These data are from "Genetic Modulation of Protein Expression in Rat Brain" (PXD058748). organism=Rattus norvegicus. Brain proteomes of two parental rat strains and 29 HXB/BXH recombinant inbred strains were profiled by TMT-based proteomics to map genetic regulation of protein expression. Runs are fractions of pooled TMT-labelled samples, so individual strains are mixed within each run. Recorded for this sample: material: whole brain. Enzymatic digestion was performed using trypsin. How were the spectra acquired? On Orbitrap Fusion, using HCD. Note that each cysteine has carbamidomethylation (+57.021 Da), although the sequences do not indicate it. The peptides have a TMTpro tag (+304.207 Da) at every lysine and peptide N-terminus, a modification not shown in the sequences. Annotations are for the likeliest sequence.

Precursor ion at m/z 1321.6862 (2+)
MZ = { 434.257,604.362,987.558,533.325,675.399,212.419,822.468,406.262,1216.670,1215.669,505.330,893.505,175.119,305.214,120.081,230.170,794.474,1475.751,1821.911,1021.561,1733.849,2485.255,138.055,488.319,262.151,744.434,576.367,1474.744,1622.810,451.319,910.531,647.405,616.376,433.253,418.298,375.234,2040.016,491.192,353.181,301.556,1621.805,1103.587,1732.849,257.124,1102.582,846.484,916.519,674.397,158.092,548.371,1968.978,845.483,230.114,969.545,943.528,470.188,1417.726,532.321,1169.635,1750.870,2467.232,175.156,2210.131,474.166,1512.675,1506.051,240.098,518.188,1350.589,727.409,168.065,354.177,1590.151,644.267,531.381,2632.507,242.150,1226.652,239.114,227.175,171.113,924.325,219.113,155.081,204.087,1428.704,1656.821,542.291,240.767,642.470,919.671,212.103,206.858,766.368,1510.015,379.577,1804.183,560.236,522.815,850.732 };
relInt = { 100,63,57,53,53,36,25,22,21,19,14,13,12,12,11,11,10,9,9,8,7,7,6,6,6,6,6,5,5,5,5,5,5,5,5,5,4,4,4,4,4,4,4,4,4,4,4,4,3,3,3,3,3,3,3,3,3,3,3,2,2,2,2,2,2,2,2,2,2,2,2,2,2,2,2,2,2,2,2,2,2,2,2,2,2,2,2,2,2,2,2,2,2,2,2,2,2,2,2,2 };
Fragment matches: y1 +R (175.119), y2 +S (262.151), y3 +L (375.234), y4 +L (488.319), y5 +Q (616.376), y6 +Q (744.434), y7 +T (845.483), y8 +A (916.519), y9 +A (987.558), y10 +D (1102.582), y11 +L (1215.669), y13 +SD (1417.726), y14 +G (1474.744), y15 +F (1621.805), b1 +E (434.257), b2 +V (533.325), b3 +A (604.362), b4 +A (675.399), b5 +F (822.468), b6 +A (893.505), b7 +Q (1021.561), y1-NH3 (158.092), y6-NH3 (727.409), y9-H2O (969.545), y16-NH3 (1732.849), a1 (406.262), a2 (505.330), a3 (576.367), a4 (647.405), a5 (794.474), internal VA (171.113), internal TQ-H2O (212.103), internal AF (219.113), internal LL (227.175), internal TQ (230.114), internal QL (242.150), internal QQ (257.124), Imm-F (120.081), whole tag (305.214), y10+i (1103.587), y11+i (1216.670), y14+i (1475.751), y15+i (1622.810), y16-NH3+i (1733.849)
Peptide call: EVAAFAQFGSDLDAATQQLLSR (very strong, 99%)
Molecular formula: C110[13C]7H185N29[15N]2O38; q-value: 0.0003; Neutral mass: 2641.358 Da